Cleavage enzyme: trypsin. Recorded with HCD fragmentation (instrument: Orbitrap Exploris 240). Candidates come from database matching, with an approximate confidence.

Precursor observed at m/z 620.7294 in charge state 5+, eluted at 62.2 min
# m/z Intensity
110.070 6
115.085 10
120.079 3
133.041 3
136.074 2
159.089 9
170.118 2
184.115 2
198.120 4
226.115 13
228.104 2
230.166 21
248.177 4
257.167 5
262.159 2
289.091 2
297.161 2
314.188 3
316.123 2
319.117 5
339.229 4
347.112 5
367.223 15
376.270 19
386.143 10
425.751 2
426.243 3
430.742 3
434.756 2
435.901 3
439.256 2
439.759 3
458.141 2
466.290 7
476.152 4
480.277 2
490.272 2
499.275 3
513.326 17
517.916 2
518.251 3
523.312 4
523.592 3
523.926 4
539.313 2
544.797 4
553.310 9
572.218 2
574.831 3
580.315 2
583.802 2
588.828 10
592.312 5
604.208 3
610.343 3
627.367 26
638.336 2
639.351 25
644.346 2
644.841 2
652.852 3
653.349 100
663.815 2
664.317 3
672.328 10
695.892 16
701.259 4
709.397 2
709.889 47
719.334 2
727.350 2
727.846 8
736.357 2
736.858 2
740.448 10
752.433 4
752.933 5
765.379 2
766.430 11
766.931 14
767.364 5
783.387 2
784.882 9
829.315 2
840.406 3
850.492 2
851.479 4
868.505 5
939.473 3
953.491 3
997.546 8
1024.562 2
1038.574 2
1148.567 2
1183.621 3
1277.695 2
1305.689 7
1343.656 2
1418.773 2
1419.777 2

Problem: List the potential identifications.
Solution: (tmt)-HVGPTRVEAELLPQC(cam)WEQINHK(tmt) (99%)

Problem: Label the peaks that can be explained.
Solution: imm H at 110.070, imm C(cam) at 133.041, imm W at 159.089, b1++ at 184.115, internal PQ-CO at 198.120, internal PQ at 226.115, whole tag at 230.166, y2++ at 257.167, b3++ at 262.159, internal QC(cam) at 289.091, y3++ at 314.188, internal WE at 316.123, internal C(cam)W-CO at 319.117, a1 at 339.229, internal C(cam)W at 347.112, b1 at 367.223, y1 at 376.270, internal PQC(cam) at 386.143, y5-NH3++ at 426.243, b6-NH3++ at 430.742, y5++ at 434.756, b10+++ at 435.901, b6++ at 439.256, internal C(cam)WE-H2O at 458.141, b2 at 466.290, internal C(cam)WE at 476.152, b7-NH3++ at 480.277, y6-H2O++ at 490.272, y6++ at 499.275, y2 at 513.326, b3 at 523.312, y10+++ at 523.592, y10+++ isotope at 523.926, b8-NH3++ at 544.797, b8++ at 553.310, internal PQC(cam)W at 572.218, b9-NH3++ at 580.315, y7-NH3++ at 583.802, b9++ at 588.828, y7++ at 592.312, internal QC(cam)WE at 604.208, y3-NH3 at 610.343, y3 at 627.367, b10-H2O++ at 644.346, b10-NH3++ at 644.841, b10++ at 653.349, y8-NH3++ at 663.815, y8-NH3++ isotope at 664.317, y8++ at 672.328, internal PQC(cam)WE at 701.259, b11++ at 709.889, y9-H2O++ at 727.350, y9-NH3++ at 727.846, y9++ at 736.357, y9++ isotope at 736.858, y4 at 740.448, b12++ at 766.430, b12++ isotope at 766.931, y10++ at 784.882, internal PQC(cam)WEQ at 829.315, y5-NH3 at 851.479, y5 at 868.505, y6 at 997.546, y7 at 1183.621, a10 at 1277.695, b10 at 1305.689, y8 at 1343.656, b11 at 1418.773, b11 isotope at 1419.777